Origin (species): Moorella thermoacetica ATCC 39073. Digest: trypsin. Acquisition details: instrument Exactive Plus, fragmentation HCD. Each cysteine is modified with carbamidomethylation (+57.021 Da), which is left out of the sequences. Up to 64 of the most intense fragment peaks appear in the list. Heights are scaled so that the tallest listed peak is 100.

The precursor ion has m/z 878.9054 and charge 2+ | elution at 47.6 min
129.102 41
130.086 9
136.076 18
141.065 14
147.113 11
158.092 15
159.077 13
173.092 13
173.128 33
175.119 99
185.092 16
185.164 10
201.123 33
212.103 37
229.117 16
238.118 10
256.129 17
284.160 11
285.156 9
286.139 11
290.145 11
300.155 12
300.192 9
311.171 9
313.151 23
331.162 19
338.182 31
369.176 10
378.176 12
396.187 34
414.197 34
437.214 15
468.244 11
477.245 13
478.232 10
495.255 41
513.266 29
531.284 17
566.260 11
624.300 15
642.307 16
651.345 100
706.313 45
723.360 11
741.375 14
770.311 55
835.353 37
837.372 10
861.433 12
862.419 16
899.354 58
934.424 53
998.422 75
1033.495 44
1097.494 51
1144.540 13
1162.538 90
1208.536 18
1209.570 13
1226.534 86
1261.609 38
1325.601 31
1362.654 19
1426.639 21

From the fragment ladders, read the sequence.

The precursor, m/z 878.9054 with charge state 2+, has neutral mass 1755.796 Da.

Here is the y series, read from the C-terminus and starting from water plus a proton (19.018):
y1 175.119: +156.101 = R
y2 290.145: +115.026 = D
y3 437.214: +147.069 = F
y4 566.260: +129.046 = E
y6 770.311: +204.051 = possibly G + M(+15.99)
y7 899.354: +129.043 = E
y8 998.422: +99.068 = V
y9 1097.494: +99.072 = V
y10 1226.534: +129.040 = E
y11 1325.601: +99.067 = V
y12 1426.639: +101.038 = T
Step from the last y ion to MH+: 330.16 = an open gap

b ladder as read from the N-terminus, with a proton (1.007) as the base:
b2 159.077: +158.070 = possibly A + S, or G + T
b4 331.162: +172.085 = possibly A + T
b6 531.284: +200.122 = possibly L/I + S, or T + V

The steps fix {158.070}{172.085}TVEVVE{204.051}EFDR, where a mass stands for residues that they leave open.

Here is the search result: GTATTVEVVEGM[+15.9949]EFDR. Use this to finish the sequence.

GT weighs 158.069, for the gap of 158.070.
AT weighs 172.085, for the gap of 172.085.
GM[+15.9949] weighs 204.057, for the gap of 204.051.
Its calculated mass is 1755.799 Da, and the precursor gives 1755.796.

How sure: 99%
Labelled peaks:
b2-H2O 141.065
y1-NH3 158.092
b2 159.077
internal TA 173.092
internal TV-CO 173.128
y1 175.119
internal TV 201.123
b3-H2O 212.103
internal VE 229.117
internal VEG 286.139
y2 290.145
b4-H2O 313.151
b4 331.162
b5-H2O 414.197
y3 437.214
b6-H2O 513.266
b6 531.284
y4 566.260
b7-H2O 642.307
y6-CH4SO 706.313
b8-H2O 741.375
y6 770.311
y7-CH4SO 835.353
y7 899.354
y8-CH4SO 934.424
y8 998.422
y9-CH4SO 1033.495
y9 1097.494
y10-CH4SO 1162.538
y10-H2O 1208.536
y10 1226.534
y11-CH4SO 1261.609
y11 1325.601
y12-CH4SO 1362.654
y12 1426.639